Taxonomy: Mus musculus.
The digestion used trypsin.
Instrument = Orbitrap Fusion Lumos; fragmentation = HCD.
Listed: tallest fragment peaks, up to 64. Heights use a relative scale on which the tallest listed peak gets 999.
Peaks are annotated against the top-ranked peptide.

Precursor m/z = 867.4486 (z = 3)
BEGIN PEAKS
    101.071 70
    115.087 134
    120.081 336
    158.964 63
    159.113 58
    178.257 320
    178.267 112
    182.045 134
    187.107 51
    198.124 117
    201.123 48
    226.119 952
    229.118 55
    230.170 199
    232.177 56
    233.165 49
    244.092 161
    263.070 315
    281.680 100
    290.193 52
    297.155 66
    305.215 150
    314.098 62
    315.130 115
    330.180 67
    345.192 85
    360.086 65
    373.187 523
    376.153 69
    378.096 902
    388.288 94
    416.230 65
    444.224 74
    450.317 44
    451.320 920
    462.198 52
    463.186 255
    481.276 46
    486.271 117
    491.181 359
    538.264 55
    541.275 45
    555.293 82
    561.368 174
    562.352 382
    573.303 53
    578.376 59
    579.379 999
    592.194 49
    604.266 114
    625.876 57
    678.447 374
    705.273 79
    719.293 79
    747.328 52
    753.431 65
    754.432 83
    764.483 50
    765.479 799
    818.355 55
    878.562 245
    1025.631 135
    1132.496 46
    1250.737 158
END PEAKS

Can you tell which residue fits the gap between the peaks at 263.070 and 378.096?
A residue mass of 115.027, that of aspartate (D), matches the observed gap of 115.026.

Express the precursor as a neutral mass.
A neutral mass of 2599.324 Da follows from (m/z − 1.00728) × 3.

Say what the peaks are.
{"101.071": "immonium Q", "120.081": "immonium F", "159.113": "int(SV-CO)", "187.107": "int(SV)", "198.124": "int(PQ-CO)", "201.123": "int(LS)", "226.119": "int(PQ)", "229.118": "int(DL)", "244.092": "int(NE)", "263.070": "b2", "281.680": "y2-NH3^2+", "290.193": "y2^2+", "297.155": "int(APQ)", "305.215": "cleaved tag", "314.098": "b3-CH4SO", "315.130": "int(NEA)", "360.086": "b3-H2O", "373.187": "int(PQF)", "376.153": "int(M[+15.9949]DL)", "378.096": "b3", "444.224": "int(FAPQ)", "451.320": "y1", "462.198": "int(NEAF)", "463.186": "a4", "486.271": "int(PQFL)", "491.181": "b4", "561.368": "y2-H2O", "562.352": "y2-NH3", "573.303": "int(PQFLS)", "579.379": "y2", "604.266": "b5", "625.876": "y8^2+", "678.447": "y3", "719.293": "b6", "765.479": "y4", "818.355": "b7", "878.562": "y5", "1025.631": "y6", "1250.737": "y8"}

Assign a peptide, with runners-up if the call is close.
#1 DM[+15.9949]DLIDVNEAFAPQFLSVQK[+304.2071], probability 99%

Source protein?
3-ketoacyl-CoA thiolase, mitochondrial (Acaa2, Q8BWT1), residues 313 to 332.